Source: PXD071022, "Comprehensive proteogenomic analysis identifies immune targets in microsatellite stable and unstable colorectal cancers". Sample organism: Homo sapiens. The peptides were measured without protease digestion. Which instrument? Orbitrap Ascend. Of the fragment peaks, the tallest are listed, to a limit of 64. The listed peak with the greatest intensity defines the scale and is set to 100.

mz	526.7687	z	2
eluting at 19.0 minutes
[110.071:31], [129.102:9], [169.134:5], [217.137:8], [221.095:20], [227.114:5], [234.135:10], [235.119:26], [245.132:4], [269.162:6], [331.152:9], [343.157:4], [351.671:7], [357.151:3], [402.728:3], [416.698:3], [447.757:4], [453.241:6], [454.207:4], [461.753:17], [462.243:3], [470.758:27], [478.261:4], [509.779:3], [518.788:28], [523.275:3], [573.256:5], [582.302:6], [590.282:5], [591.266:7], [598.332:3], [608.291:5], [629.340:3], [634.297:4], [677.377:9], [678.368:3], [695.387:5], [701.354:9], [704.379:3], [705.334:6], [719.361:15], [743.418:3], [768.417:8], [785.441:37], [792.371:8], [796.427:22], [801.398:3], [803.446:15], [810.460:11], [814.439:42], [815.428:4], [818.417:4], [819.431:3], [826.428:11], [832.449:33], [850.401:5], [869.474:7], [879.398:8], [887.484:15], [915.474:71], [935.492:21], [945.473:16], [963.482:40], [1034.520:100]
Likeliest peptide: HPNNQKLMA - near certain
PTMs: none; Monoisotopic mass: 1051.5233 Da; Explained intensity: 48%; Bond coverage: 7 of 8; Source protein: Dual E2 ubiquitin-conjugating enzyme/E3 ubiquitin-protein ligase BIRC6 (BIRC6, Q9NR09); Position in protein: 3774-3782; Species: Homo sapiens; Neutral mass: 1051.523 Da; Stretches of unproven order: N4-Q5
Fragment ions: imm. H (110.07) | int. LM-CO (217.14) | y2 (221.10) | b2 (235.12) | int. LM (245.13) | b3-H2O (331.15) | b6-NH3²⁺ (351.67) | int. NNQ (357.15) | int. PNNQ (454.21) | b5-H2O (573.26) | int. PNNQK (582.30) | b5 (591.27) | int. PNNQKL (695.39) | b6-H2O (701.35) | y6 (704.38) | b6 (719.36) | y7-NH3 (801.40) | b7-H2O (814.44) | b7-NH3 (815.43) | y7 (818.42) | b7 (832.45) | y8 (915.47) | a8 (935.49) | b8-H2O (945.47) | b8 (963.48)